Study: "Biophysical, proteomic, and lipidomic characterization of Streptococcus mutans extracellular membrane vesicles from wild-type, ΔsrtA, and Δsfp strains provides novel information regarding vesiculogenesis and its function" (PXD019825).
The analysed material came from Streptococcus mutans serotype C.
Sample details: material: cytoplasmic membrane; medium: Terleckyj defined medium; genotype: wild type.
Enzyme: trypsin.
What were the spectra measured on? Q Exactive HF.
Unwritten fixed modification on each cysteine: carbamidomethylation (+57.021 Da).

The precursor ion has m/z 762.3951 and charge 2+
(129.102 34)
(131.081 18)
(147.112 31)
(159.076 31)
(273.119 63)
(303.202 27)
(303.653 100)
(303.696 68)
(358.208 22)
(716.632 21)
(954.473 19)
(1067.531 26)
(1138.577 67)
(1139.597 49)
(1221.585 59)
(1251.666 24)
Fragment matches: 147.112 [y1 +K], 303.202 [y3 +GV], 954.473 [y8], 1138.577 [y10 +AL], 1251.666 [y11 +I], 159.076 [b2 +SA], 273.119 [b3 +N], 1221.585 [b11], 129.102 [y1-18], 131.081 [a2]
Peptide call: SANIALIHYTDGVK + a sodium ion in place of a proton (+21.982 Da) (site open) - fairly high
Protein: Large ribosomal subunit protein uL2 (rplB, A0AAX1K108) | Taxon: Streptococcus mutans | Measured neutral mass: 1522.776 Da